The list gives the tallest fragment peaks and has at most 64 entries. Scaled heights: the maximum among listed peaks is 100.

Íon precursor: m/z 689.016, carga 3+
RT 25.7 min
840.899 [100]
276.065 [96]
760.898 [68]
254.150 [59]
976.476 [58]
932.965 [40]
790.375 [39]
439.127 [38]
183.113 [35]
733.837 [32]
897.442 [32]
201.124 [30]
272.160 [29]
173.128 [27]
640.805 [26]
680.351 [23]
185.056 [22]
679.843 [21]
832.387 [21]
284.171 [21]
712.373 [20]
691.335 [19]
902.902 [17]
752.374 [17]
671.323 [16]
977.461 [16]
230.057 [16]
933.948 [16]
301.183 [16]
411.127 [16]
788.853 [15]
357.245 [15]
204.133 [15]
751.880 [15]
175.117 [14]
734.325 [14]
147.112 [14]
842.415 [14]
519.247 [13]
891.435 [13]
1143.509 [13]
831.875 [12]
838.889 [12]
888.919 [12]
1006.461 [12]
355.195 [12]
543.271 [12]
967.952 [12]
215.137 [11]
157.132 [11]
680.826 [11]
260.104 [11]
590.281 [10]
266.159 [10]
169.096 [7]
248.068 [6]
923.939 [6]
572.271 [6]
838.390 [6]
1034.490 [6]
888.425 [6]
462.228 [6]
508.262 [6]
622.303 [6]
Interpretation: ISAITLADHHDSITANSNGK (confidence 0.99)
Modifications: none | Chemical formula: C86H141N27O32 | Theoretical neutral mass: 2064.0236 Da | Explained intensity: 50% | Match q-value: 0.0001 | Protein match: Apolipophorin (PSYICH_LOCUS3168, A0A9P0CET2) | Location: 2851-2870 | Species: Psylliodes chrysocephalus | Order not shown by the fragments: A7-D8, D11-I13, N16-N18
Peak identities: 147.112 (y1), 173.128 (a2), 183.113 (b2-H2O), 201.124 (b2), 204.133 (y2), 215.137 (internal-IT), 254.150 (b3-H2O), 272.160 (b3), 519.247 (y5), 572.271 (y11²⁺), 590.281 (y6), 622.303 (b12-H2O²⁺), 640.805 (y12²⁺), 691.335 (y7), 733.837 (y14²⁺), 790.375 (y15²⁺), 832.387 (y16-NH3²⁺), 840.899 (y16²⁺), 888.425 (y17-H2O²⁺), 888.919 (y17-NH3²⁺), 897.442 (y17²⁺), 923.939 (y18-H2O²⁺), 932.965 (y18²⁺), 967.952 (y19-NH3²⁺), 976.476 (y19²⁺), 1006.461 (y10)

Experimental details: The biological material was derived from Psylliodes chrysocephalus. Sample conditions: material: whole body, adult females (pool of 4). Protease: trypsin. Acquisition details: instrument Q Exactive, fragmentation HCD.